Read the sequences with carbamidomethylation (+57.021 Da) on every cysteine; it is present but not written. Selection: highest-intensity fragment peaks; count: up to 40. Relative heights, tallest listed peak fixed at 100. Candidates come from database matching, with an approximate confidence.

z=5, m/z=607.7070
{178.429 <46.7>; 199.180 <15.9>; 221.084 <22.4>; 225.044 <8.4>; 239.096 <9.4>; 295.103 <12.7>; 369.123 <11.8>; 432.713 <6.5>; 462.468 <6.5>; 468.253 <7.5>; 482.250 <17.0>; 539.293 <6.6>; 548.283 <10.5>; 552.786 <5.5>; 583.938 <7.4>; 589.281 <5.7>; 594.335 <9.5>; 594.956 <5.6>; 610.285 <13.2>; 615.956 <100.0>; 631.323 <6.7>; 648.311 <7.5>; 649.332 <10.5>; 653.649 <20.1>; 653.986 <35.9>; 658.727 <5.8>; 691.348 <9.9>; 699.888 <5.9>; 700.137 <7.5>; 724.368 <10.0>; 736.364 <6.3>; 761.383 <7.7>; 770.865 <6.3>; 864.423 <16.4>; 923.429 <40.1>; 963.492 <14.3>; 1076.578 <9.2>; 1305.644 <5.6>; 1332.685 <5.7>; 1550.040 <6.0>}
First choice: GGKYAATSQVLLPSKDVM(ox)QGTDEHVVCK
Match probability: 90%
Lower-ranked matches: nothing close
Bond coverage: 7 of 27 | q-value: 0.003 | From protein: Immunoglobulin heavy constant mu (IGHM, P01871) | Position in protein: 62-89 | Protein's organism: Homo sapiens | Residues the ladder does not order: G1-A6, P13-K28
Peak annotations: 615.956 (y(16)+++); 923.429 (y(16)++); 653.986 (y(17)+++ 13C); 653.649 (y(17)+++); 482.250 (b(10)++); 864.423 (b(9)+); 963.492 (b(10)+); 649.332 (b(7)+); 548.283 (b(6)+); 724.368 (y(19)+++); 691.348 (y(18)+++); 1076.578 (b(11)+); 631.323 (b(7)-H2O+); 432.713 (b(9)++); 736.364 (b(8)+)

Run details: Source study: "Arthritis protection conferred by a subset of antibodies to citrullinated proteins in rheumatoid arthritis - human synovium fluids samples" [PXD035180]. The sample under study is from Homo sapiens. Experimental condition: material: synovial fluid, immunoprecipitated; clinical group: rheumatoid arthritis. The proteins underwent trypsin digestion. The fragmentation method was HCD, and the measurements were made on Orbitrap Fusion Lumos.